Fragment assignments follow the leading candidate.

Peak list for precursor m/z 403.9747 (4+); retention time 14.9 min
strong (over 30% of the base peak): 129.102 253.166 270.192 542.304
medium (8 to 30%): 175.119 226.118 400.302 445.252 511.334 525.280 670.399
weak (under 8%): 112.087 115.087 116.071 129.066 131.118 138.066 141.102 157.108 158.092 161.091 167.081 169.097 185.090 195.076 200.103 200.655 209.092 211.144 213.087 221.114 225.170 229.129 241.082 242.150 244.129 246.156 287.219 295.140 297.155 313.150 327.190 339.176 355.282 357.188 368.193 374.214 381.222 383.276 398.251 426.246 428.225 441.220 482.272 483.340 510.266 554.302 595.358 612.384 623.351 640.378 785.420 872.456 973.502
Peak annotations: [(175.119, "y1"), (246.156, "y2"), (374.214, "y3"), (445.252, "y4"), (542.304, "y5"), (670.399, "y6"), (785.420, "y7"), (872.456, "y8"), (973.502, "y9"), (270.192, "b2"), (383.276, "b3"), (511.334, "b4"), (640.378, "b5"), (157.108, "y1-H2O"), (158.092, "y1-NH3"), (229.129, "y2-NH3"), (357.188, "y3-NH3"), (428.225, "y4-NH3"), (525.280, "y5-NH3"), (327.190, "y6-NH3²⁺"), (253.166, "b2-NH3"), (623.351, "b5-NH3"), (355.282, "a3"), (483.340, "a4"), (612.384, "a5"), (141.102, "int(PA-CO)"), (169.097, "int(PA)"), (200.103, "int(AQ)"), (242.150, "int(IQ)"), (244.129, "int(DK)"), (297.155, "int(PAQ)"), (368.193, "int(PAQA)"), (398.251, "int(RIQ)"), (112.087, "Imm-R-NH3")]
Top candidate: LRIQETSDKPAQAR, 99%
Formula: C67H117N23O23
Theoretical neutral mass: 1611.8693 Da
Mass error: +0.3 ppm
Cleavages seen: 12 of 13
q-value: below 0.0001
Protein: DUF5626 domain-containing protein (BG04_6020, A0A0B6A940)
Observed mass: 1611.870 Da

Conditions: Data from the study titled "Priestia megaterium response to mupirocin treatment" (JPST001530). The biological source of the sample is Priestia megaterium NBRC 15308 = ATCC 14581. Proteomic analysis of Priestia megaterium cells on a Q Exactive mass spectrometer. The digesting enzyme was trypsin. Measured on Q Exactive.